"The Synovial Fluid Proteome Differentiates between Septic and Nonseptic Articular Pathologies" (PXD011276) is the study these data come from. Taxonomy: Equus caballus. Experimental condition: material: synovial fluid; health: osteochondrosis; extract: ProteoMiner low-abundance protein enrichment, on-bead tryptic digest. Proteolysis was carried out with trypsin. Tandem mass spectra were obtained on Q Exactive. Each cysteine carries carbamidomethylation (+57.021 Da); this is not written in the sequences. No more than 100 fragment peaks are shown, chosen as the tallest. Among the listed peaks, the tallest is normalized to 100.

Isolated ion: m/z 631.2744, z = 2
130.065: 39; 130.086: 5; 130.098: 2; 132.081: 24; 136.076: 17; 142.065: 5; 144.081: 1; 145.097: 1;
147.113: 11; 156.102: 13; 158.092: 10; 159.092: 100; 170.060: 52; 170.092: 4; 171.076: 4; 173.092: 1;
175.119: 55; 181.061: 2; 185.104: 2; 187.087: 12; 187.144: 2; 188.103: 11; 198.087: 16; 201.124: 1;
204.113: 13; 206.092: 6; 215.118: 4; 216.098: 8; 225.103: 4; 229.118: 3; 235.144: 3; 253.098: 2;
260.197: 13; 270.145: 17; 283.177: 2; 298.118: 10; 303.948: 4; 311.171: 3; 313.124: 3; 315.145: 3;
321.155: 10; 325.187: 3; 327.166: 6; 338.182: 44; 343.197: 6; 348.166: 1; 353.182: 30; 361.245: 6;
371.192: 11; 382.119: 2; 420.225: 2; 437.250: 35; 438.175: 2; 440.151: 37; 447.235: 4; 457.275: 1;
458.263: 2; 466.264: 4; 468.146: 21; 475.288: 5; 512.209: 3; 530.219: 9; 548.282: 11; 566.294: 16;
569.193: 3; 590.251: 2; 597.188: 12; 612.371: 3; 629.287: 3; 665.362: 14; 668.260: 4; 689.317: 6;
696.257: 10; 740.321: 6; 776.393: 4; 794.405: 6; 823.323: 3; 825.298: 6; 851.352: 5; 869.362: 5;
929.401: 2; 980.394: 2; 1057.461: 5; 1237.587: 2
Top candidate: WQEEVEVYR and an aluminium ion in place of three protons (+23.958 Da), position not fixed by the fragments
Estimated confidence: strong, 90%
Organism: Equus caballus; Observed mass: 1260.534 Da
Assignments: 136.08 is immonium Y | 158.09 is y1-NH3 | 159.09 is immonium W | 175.12 is y1 | 201.12 is internal EV-CO | 229.12 is internal EV | 298.12 is b2-NH3 | 315.15 is b2 | 321.16 is y2-NH3 | 338.18 is y2 | 382.12 is internal E(al)EV | 420.23 is y3-NH3 | 437.25 is y3 | 440.15 is a3 | 468.15 is b3 | 548.28 is y4-H2O | 566.29 is y4 | 569.19 is a4 | 597.19 is b4 | 665.36 is y5 | 668.26 is a5 | 696.26 is b5 | 776.39 is y6-H2O | 794.41 is y6 | 825.30 is b6 | 929.40 is y7-H2O | 1057.46 is y8-H2O